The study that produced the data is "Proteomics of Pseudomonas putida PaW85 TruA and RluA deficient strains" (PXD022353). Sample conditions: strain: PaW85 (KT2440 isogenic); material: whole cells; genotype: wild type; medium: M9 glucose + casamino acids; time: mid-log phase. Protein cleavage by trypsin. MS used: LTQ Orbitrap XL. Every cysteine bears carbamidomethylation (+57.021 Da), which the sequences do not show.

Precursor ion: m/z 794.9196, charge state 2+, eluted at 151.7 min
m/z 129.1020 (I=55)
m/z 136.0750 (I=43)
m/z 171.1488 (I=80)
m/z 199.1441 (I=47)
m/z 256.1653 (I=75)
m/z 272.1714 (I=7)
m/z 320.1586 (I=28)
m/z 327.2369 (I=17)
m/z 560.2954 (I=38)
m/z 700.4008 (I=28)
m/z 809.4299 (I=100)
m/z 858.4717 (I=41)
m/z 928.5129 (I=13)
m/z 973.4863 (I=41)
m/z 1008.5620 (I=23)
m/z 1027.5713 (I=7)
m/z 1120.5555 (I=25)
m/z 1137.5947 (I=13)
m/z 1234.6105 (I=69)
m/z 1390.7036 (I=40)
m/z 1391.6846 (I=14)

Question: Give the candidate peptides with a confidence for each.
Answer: VVGVNFDGLQGQDLK, probability 99%

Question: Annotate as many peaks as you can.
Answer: y1-18 = 129.1020, a2 = 171.1488, b2 = 199.1441, b3 = 256.1653, y5 = 560.2954, y8 = 858.4717, y9 = 973.4863, y10 = 1120.5555, y11 = 1234.6105, y13 = 1390.7036

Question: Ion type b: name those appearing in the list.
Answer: b2 and b3.

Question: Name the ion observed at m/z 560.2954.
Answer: m/z 560.2954 represents y5, namely the last 5 residues (GQDLK), charge 1+.

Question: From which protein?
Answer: Thioredoxin (PP_1646, Q88MC7), residues 76 to 90.